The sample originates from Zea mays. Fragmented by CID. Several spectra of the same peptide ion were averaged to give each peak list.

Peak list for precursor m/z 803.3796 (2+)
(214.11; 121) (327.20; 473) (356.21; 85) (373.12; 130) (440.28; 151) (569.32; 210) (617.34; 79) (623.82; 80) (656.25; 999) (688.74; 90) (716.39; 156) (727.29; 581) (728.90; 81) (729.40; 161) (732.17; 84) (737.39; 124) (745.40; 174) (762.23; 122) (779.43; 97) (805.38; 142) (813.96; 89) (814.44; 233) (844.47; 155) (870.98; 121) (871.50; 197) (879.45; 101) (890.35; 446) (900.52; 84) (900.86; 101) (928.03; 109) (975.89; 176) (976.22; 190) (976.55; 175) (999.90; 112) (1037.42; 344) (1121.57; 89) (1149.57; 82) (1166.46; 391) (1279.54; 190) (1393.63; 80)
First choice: NVLIEFYAPWC(+57.02)GH - 99%
Chemical formula: C76H104N18O19S
Cleavages seen: 9 of 12
Protein: Protein disulfide-isomerase (PDI, P52588)
Protein positions: 398-410
Residues whose order the peaks leave open: N1-V2, P9-W10, G12-H13
Ion assignments:
(214.11; 121)[b2] (327.20; 473)[b3] (356.21; 85)[int. LIE] (373.12; 130)[y3] (440.28; 151)[b4] (569.32; 210)[b5] (617.34; 79)[?] (623.82; 80)[?] (656.25; 999)[y5] (688.74; 90)[?] (716.39; 156)[b6] (727.29; 581)[y6] (728.90; 81)[?] (729.40; 161)[?] (732.17; 84)[?] (737.39; 124)[?] (745.40; 174)[?] (762.23; 122)[?] (779.43; 97)[?] (805.38; 142)[?] (813.96; 89)[?] (814.44; 233)[?] (844.47; 155)[?] (870.98; 121)[?] (871.50; 197)[?] (879.45; 101)[b7] (890.35; 446)[y7] (900.52; 84)[?] (900.86; 101)[?] (928.03; 109)[?] (975.89; 176)[?] (976.22; 190)[?] (976.55; 175)[?] (999.90; 112)[?] (1037.42; 344)[y8] (1121.57; 89)[?] (1149.57; 82)[?] (1166.46; 391)[y9] (1279.54; 190)[y10] (1393.63; 80)[b11]